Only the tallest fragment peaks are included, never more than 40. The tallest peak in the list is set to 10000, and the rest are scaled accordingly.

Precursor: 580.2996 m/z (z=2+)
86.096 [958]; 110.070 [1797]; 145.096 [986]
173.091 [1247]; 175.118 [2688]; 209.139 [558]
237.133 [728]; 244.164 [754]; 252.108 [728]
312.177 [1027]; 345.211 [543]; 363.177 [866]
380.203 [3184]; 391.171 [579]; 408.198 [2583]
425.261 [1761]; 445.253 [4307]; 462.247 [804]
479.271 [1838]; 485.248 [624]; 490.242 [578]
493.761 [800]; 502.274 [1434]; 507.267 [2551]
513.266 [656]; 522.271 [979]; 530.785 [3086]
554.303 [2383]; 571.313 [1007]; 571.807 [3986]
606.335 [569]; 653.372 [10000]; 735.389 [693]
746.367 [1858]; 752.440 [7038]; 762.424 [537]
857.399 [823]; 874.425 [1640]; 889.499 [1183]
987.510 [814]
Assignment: TAIQNASETPK
Confidence: 0.90
Next best: -
PTMs: none
Chemical formula: C48H82N14O19
Calculated mass: 1158.5881 Da
Error: -2.9 ppm
Matched intensity: 14%
Bond coverage: 5 of 10
Order not fixed by the main ion series: T1-A2, N5-E8, P10-K11
Labelled peaks: 244.164 (y_2), 345.211 (y_3), 746.367 (y_7), 874.425 (y_8), 987.510 (y_9), 173.091 (b_2), 857.399 (y_8-NH3), 485.248 (y_9-H2O++), 145.096 (a_2), 86.096 (imm(L/I))

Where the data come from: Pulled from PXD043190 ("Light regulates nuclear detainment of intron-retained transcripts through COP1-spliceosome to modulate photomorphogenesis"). In terms of species, the sample is from Arabidopsis thaliana. Conditions of this sample: genotype: DCS3 overexpression (HA tag); treatment: immunoprecipitation bait DCS3 (HA tag). Protease: trypsin. Instrument = Orbitrap Fusion; fragmentation = HCD.